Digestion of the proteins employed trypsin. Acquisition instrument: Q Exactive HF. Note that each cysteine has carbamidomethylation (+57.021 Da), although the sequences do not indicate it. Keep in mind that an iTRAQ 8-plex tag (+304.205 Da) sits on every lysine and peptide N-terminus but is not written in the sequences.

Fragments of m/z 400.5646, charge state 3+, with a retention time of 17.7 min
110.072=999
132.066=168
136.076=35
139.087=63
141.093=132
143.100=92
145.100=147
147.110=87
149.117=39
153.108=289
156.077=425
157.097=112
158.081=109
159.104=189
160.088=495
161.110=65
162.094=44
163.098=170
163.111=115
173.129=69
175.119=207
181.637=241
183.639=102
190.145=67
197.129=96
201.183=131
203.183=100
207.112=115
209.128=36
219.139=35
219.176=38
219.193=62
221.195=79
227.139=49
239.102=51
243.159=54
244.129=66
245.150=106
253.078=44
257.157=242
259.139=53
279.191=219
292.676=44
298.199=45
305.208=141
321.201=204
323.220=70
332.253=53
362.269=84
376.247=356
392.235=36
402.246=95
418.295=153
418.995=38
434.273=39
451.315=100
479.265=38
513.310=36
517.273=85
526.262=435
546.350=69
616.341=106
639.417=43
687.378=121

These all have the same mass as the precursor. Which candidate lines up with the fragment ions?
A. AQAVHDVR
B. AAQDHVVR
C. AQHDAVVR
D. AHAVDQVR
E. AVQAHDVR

(D)

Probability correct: 0.98
Annotation:
immonium H	110.07
y1+	175.12
b2++	257.16
y4++	259.14
b3++	292.68
b1+	376.25
y3+	402.25
b2+	513.31
y4+	517.27
y5+	616.34
y6+	687.38